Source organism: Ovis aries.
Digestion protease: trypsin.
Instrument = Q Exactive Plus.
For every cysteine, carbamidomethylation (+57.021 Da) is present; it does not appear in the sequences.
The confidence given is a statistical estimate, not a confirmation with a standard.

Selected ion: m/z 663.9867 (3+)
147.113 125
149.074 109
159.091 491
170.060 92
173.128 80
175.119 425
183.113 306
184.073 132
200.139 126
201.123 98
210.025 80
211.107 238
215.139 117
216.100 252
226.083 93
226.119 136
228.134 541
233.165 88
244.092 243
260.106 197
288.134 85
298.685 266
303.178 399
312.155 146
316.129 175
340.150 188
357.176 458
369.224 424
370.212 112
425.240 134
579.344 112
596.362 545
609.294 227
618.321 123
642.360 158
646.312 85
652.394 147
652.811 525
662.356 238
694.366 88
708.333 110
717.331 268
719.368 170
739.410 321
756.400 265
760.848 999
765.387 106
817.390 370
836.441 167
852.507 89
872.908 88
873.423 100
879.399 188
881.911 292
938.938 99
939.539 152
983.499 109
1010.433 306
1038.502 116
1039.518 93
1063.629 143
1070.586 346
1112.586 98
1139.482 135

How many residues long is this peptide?
18 residues.

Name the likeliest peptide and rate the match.
LNELSESGCFAADARPPR (confident)

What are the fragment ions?
760.848 is y14(2+); 596.362 is y5; 228.134 is b2; 652.811 is y12(2+); 357.176 is b3; 175.119 is y1; 369.224 is y3; 817.390 is y15(2+); 183.113 is LS-18 internal; 881.911 is y16(2+); 717.331 is y13(2+); 298.685 is y5(2+); 244.092 is NE internal; 211.107 is b2-17; 609.294 is y11(2+); 340.150 is b3-17; 836.441 is y8-17; 200.139 is a2; 708.333 is y13-18(2+); 983.499 is y9-17; 938.938 is y17(2+); 201.123 is LS internal; 226.083 is NE-18 internal; 694.366 is y6-17; 872.908 is y16-18(2+); 173.128 is LS-28 internal